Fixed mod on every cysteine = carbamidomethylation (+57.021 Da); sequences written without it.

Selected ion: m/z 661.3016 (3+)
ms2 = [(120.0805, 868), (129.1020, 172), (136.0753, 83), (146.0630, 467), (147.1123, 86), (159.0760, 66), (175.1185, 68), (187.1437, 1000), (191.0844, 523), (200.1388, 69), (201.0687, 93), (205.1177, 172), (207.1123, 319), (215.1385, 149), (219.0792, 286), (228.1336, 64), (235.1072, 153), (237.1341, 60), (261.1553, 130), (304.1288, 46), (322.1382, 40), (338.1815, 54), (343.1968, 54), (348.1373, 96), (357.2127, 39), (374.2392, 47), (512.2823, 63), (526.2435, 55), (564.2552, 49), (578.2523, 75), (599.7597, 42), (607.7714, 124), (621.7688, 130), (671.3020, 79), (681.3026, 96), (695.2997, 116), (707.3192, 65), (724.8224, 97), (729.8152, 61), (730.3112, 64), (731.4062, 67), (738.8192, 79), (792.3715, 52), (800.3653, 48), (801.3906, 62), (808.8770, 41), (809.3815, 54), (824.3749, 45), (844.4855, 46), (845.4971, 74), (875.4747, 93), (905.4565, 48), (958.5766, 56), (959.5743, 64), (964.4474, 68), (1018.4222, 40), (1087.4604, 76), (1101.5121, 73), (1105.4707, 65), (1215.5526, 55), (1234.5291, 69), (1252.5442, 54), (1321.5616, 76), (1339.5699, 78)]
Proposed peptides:
1) MSFSSNLNHYGMTHVASV: 90%
Calculated monoisotopic mass: 1980.8822 Da
Mass error: +0.4 ppm
Explained intensity: 35%
Bond coverage: 8 of 17
Specificity: one end was not made by the enzyme
Order not shown by the fragments: M1-S2, S4-L7, G11-T13, H14-A16, S17-V18
Ion assignments: 120.0805 immonium F | 136.0753 immonium Y | 191.0844 a2 | 201.0687 b2-H2O | 205.1177 y2 | 219.0792 b2 | 304.1288 int SFS-H2O | 322.1382 int SFS | 338.1815 int THV | 348.1373 b3-H2O | 357.2127 y4-H2O | 512.2823 y5 | 800.3653 y15-NH3++ | 801.3906 y8 | 808.8770 y15++ | 809.3815 y15++ 13C | 964.4474 y9 | 1101.5121 y10 | 1215.5526 y11

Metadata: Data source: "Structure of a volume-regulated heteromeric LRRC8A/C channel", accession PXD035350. Species listed for the study: Homo sapiens and Mus musculus. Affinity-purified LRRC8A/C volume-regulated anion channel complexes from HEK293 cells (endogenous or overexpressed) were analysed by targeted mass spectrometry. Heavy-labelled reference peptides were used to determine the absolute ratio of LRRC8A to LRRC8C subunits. The peptides come from proteins digested with trypsin. What were the spectra measured on? Orbitrap Exploris 480.